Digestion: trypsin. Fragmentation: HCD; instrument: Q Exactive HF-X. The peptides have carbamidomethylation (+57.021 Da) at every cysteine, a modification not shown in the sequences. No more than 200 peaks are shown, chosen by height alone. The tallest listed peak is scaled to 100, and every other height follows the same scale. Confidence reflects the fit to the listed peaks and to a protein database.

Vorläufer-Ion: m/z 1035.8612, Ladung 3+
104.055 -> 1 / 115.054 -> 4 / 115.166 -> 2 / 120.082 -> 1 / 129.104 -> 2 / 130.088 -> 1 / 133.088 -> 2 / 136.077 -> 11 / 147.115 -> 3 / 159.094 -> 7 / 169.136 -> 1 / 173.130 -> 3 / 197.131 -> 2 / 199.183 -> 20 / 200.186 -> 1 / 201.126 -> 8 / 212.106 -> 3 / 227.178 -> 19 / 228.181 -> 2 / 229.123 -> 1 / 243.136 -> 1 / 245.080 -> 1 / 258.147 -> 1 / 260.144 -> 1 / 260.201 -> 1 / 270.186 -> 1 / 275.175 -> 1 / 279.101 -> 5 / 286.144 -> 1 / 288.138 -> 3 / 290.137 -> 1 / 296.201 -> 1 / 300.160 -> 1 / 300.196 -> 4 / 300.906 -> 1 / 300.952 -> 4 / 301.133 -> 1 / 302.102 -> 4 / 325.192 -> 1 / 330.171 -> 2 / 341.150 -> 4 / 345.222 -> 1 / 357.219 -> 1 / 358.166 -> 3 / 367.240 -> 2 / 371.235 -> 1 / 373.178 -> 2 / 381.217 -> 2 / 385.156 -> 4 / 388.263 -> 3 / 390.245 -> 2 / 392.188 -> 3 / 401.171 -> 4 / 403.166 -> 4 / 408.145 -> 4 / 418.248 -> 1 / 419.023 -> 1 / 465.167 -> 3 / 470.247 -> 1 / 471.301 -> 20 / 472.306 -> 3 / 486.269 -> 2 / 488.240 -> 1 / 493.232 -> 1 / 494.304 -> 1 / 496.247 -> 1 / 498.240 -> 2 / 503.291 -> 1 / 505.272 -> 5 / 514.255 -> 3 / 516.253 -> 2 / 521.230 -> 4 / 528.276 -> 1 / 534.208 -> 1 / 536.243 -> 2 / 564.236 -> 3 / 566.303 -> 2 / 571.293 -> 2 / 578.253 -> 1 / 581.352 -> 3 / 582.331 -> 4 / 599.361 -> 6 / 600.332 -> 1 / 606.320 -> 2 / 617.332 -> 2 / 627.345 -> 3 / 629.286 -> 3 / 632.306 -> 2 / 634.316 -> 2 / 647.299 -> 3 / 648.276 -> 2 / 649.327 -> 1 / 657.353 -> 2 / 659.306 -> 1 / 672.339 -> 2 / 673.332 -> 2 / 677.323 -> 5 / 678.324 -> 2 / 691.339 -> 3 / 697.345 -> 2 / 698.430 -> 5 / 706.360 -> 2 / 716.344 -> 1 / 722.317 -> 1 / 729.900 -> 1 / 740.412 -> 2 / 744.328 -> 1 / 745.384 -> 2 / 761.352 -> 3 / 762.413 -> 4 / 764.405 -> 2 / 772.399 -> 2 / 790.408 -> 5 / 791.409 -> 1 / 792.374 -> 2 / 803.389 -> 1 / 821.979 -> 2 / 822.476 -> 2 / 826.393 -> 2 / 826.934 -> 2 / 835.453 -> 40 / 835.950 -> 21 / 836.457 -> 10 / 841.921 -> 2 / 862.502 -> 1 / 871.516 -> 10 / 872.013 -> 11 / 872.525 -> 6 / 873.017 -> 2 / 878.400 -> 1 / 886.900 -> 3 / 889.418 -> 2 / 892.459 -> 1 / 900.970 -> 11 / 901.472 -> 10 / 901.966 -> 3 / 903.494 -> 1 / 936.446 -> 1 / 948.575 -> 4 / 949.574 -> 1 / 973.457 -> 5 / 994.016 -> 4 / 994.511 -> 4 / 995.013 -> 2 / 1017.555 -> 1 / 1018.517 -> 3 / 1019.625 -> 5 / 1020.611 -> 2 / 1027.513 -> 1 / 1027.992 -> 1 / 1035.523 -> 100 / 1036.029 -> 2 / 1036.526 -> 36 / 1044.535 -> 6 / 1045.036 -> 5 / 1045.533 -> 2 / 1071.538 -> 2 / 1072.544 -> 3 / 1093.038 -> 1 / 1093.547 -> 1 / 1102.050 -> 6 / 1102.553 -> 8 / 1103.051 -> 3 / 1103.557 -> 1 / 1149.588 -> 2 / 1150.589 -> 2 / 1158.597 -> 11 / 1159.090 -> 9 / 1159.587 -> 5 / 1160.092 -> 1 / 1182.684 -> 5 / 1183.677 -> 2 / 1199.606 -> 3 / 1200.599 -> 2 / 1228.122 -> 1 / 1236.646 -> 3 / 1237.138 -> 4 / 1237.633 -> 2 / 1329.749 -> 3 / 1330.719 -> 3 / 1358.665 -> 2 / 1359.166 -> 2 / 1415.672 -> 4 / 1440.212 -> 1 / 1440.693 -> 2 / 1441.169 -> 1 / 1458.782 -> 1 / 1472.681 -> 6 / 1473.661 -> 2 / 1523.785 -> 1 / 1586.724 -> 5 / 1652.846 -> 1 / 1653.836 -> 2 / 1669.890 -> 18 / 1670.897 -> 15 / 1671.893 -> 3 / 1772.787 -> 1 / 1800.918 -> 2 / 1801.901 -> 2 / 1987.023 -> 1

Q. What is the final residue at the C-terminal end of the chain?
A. That is lysine (K).

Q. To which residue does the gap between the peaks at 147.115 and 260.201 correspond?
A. Gap 113.086: leucine or isoleucine (L/I), residue mass 113.084.

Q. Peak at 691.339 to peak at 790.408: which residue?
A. Gap of 99.069 observed, consistent with residue mass 99.068 for valine (V).

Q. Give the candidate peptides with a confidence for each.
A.
#1 LLYDEGVLDTWMPNEFYALHVQPNLK (99%)

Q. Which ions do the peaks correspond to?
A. y1 at 147.115; y2 at 260.201; y4 at 471.301; y5 at 599.361; y6 at 698.430; y7^2 at 418.248; y8 at 948.575; y10 at 1182.684; y11 at 1329.749; y12 at 1458.782; y12^2 at 729.900; y14 at 1669.890; y14^2 at 835.453; y15 at 1800.918; y15^2 at 900.970; y16 at 1987.023; y16^2 at 994.016; y17^2 at 1044.535; y18^2 at 1102.050; y19^2 at 1158.597; y21^2 at 1236.646; y23^2 at 1358.665; y24^2 at 1440.212; b2 at 227.178; b3 at 390.245; b4 at 505.272; b5 at 634.316; b6 at 691.339; b7 at 790.408; b8 at 903.494; b9 at 1018.517; y1-H2O at 129.104; y1-NH3 at 130.088; y3-NH3 at 357.219; y5-NH3 at 582.331; y14-NH3^2 at 826.934; y15-NH3^2 at 892.459; y18-H2O^2 at 1093.038; y19-H2O^2 at 1149.588; y20-NH3^2 at 1199.606; y21-NH3^2 at 1228.122; b6-H2O at 673.332; b7-H2O at 772.399; a2 at 199.183; a5 at 606.320; a7 at 762.413; LD-CO internal at 201.126; PN internal at 212.106; LD internal at 229.123; DE internal at 245.080; TW-CO internal at 260.144; GVL internal at 270.186; YD internal at 279.101; EGV internal at 286.144; TW internal at 288.138; DEG internal at 302.102; VQP internal at 325.192; LDT internal at 330.171; PNE internal at 341.150; DTW-H2O internal at 385.156; LYD internal at 392.188; DEGV internal at 401.171; DTW internal at 403.166; YDE internal at 408.145; YDEG internal at 465.167; LDTW internal at 516.253; LYDE internal at 521.230; DTWM internal at 534.208; imm M at 104.055; imm F at 120.082; imm Y at 136.077; imm W at 159.094; a2+i at 200.186; b2+i at 228.181; y4+i at 472.306; b7+i at 791.409; y14^2+i at 835.950; y14^2+2i at 836.457; y15^2+i at 901.472; y15^2+2i at 901.966; y8+i at 949.574; y16^2+i at 994.511; y16^2+2i at 995.013; y17^2+i at 1045.036; y17^2+2i at 1045.533; y18-H2O^2+i at 1093.547; y18^2+i at 1102.553; y18^2+2i at 1103.051; y18^2+3i at 1103.557; y19^2+i at 1159.090; y19^2+2i at 1159.587; y19^2+3i at 1160.092; y10+i at 1183.677; y21^2+i at 1237.138; y21^2+2i at 1237.633; y23^2+i at 1359.166; y14+i at 1670.897; y14+2i at 1671.893